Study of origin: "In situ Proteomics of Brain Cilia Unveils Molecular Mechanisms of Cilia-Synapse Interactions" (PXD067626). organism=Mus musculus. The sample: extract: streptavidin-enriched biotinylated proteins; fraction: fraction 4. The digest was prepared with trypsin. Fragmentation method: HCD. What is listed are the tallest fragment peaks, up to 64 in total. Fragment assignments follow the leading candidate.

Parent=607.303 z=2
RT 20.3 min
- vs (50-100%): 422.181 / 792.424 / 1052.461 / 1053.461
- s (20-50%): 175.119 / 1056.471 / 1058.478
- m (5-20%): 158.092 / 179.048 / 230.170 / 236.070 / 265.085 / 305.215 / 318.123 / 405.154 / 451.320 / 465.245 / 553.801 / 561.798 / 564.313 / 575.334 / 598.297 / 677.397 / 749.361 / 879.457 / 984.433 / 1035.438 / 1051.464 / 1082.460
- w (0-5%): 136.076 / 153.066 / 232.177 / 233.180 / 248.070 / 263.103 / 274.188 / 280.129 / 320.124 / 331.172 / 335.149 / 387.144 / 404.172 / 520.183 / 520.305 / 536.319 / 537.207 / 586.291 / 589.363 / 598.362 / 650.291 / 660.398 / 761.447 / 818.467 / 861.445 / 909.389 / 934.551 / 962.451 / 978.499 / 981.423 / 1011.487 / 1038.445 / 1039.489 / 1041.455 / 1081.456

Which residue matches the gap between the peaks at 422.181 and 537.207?
That is a gap of 115.026, so it matches aspartate (D) (residue mass 115.027).

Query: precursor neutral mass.
First m/z − 1.00728, then × 2: 1212.591 Da.

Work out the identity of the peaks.
m/z 158.092: y1-NH3
m/z 175.119: y1
m/z 248.070: internal SC[Carbamidomethyl]
m/z 305.215: tag ion
m/z 318.123: y2-NH3
m/z 335.149: y2
m/z 404.172: y3-H2O
m/z 405.154: y3-NH3
m/z 422.181: y3
m/z 465.245: b1
m/z 520.183: y4-NH3
m/z 536.319: a2
m/z 537.207: y4
m/z 564.313: b2
m/z 598.297: p-H2O++
m/z 650.291: y5
m/z 677.397: b3
m/z 749.361: y6
m/z 792.424: b4
m/z 861.445: b5-H2O
m/z 879.457: b5
m/z 1011.487: a6
m/z 1039.489: b6

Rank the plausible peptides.
[TMTpro]-C[Carbamidomethyl]VLDSC[Carbamidomethyl]R (99%)